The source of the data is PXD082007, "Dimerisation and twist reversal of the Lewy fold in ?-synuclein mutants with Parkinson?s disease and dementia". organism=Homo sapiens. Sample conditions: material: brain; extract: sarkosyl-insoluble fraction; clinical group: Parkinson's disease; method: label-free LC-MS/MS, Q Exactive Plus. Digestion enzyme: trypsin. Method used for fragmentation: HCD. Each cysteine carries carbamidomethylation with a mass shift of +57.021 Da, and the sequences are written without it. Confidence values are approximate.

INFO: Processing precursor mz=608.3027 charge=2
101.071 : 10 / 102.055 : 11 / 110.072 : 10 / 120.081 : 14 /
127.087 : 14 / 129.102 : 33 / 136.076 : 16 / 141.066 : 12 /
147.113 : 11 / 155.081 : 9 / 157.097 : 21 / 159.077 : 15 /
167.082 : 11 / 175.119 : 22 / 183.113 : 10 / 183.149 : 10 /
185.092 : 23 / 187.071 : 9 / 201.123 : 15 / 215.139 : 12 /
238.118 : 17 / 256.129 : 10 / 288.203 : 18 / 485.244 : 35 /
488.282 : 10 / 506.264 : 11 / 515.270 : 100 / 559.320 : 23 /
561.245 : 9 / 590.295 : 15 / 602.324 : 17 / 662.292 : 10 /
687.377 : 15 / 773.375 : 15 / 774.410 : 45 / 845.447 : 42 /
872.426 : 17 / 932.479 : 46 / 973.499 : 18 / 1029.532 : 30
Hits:
* GEPSASQAAELR	confident, 99%
PTMs: none
Formula: C49H82N16O20
Mass error: +1.4 ppm
Matched intensity: 60%
From protein: ADP-ribose glycohydrolase MACROD1 (MACROD1, Q9BQ69)
Species: Homo sapiens
Measured neutral mass: 1214.591 Da
Interpreted peaks:
175.119,y1
288.203,y2
488.282,y4
559.320,y5
687.377,y6
774.410,y7
845.447,y8
932.479,y9
1029.532,y10
515.270,y10++
187.071,b2
506.264,y10-H2O++
159.077,a2
256.129,a3
157.097,int PS-CO
167.082,int PS-H2O
185.092,int PS
101.071,Q immonium
102.055,E immonium